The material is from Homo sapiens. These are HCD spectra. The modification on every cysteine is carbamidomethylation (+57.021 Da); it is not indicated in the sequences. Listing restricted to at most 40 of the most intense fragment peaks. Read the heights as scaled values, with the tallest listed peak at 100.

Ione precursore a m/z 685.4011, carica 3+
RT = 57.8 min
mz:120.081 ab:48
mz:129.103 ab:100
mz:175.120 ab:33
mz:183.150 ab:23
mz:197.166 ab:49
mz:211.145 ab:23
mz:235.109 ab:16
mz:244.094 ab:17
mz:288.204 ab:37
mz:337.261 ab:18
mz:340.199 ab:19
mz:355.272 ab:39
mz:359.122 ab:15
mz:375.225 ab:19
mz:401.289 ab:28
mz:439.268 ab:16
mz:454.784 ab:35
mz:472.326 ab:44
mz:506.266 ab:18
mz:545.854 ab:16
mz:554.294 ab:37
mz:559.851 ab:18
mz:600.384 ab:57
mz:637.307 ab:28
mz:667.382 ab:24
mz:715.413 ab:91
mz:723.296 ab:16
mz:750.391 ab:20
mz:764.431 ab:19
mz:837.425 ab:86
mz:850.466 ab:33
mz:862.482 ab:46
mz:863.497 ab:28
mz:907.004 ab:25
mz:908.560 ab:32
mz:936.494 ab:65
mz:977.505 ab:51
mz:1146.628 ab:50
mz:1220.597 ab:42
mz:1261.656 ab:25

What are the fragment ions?
y3 375.225, y4 506.266, y5 637.307, y6 750.391, y7 837.425, y8 936.494, y10 1146.628, y11 1261.656, y15++ 850.466, y16++ 907.004, b3 355.272, b8 908.560, b8++ 454.784, b10++ 559.851, y1-H2O 129.103, b3-H2O 337.261, b11-H2O++ 600.384, internal LP-CO 183.150, internal LP 211.145, internal PNK 340.199, internal PNKV 439.268, internal PNKVD 554.294

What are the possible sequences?
  KILPNKVDPLVSLMMVEK, 99%

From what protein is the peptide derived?
26S proteasome regulatory subunit 8 (PSMC5, P62195), residues 125 to 142.

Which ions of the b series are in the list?
b3, b8 and b10.